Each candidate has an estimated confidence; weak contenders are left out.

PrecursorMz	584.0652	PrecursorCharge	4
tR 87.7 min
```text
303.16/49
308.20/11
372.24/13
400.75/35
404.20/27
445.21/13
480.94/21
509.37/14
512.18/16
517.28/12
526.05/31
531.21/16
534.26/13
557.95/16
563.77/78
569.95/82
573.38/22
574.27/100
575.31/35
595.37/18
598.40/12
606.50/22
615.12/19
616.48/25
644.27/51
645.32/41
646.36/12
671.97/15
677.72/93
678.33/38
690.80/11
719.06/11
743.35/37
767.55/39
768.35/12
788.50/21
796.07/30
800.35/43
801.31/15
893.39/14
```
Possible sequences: {"(tmt)-GSP(ox)GAQGPP(ox)GAP(ox)GPLGIAGITGAR": "less likely, 35%"}
Labelled peaks: y3 303.16 | y4 404.20 | y5 517.28 | y6 574.27 | y6+i 575.31 | y13²⁺ 598.40 | y7 645.32 | y7+i 646.36 | y16²⁺ 719.06 | b6 743.35 | y17²⁺ 767.55 | b16²⁺ 788.50 | y18²⁺ 796.07 | b7 800.35 | b7+i 801.31

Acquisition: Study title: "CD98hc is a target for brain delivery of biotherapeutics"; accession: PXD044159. The analysed material came from Homo sapiens. The digesting enzyme was trypsin. Instrument: Orbitrap Fusion, CID. MS2 resolution: low (0.5 m/z tolerance).